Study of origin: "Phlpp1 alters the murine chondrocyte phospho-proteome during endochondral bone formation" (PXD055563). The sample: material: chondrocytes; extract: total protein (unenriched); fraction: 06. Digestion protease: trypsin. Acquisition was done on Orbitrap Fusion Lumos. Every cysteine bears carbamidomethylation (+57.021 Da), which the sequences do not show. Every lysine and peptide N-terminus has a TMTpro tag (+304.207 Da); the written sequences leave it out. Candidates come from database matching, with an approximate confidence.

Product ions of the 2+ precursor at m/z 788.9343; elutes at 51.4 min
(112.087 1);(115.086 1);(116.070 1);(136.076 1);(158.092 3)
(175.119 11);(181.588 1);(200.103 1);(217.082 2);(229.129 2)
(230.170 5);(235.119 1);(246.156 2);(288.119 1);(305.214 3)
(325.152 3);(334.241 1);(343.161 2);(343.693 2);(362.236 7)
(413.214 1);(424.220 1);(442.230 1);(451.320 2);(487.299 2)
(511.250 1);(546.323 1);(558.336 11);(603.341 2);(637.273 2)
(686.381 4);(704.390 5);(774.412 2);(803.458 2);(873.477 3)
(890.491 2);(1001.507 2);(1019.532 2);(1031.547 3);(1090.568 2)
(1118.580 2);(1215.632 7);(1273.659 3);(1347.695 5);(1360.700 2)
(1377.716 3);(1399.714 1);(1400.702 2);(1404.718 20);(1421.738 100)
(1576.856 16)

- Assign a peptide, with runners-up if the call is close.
  GPSGTVSEAQLAR
Probability: 99%
Lower-ranked matches: none found

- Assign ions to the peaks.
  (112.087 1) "imm(R-NH3)";(115.086 1) "?";(116.070 1) "?";(136.076 1) "?";(158.092 3) "y1-NH3"
(175.119 11) "y1";(181.588 1) "?";(200.103 1) "?";(217.082 2) "?";(229.129 2) "y2-NH3"
(230.170 5) "?";(235.119 1) "?";(246.156 2) "y2";(288.119 1) "internal SEA";(305.214 3) "whole tag"
(325.152 3) "?";(334.241 1) "a1";(343.161 2) "internal PSGT";(343.693 2) "?";(362.236 7) "b1"
(413.214 1) "?";(424.220 1) "?";(442.230 1) "internal EAQL";(451.320 2) "?";(487.299 2) "y4"
(511.250 1) "?";(546.323 1) "b3";(558.336 11) "y5";(603.341 2) "b4";(637.273 2) "?"
(686.381 4) "b5-H2O";(704.390 5) "b5";(774.412 2) "y7";(803.458 2) "b6";(873.477 3) "y8"
(890.491 2) "b7";(1001.507 2) "?";(1019.532 2) "b8";(1031.547 3) "y10";(1090.568 2) "b9"
(1118.580 2) "y11";(1215.632 7) "y12";(1273.659 3) "?";(1347.695 5) "?";(1360.700 2) "?"
(1377.716 3) "?";(1399.714 1) "?";(1400.702 2) "?";(1404.718 20) "?";(1421.738 100) "?"
(1576.856 16) "prec"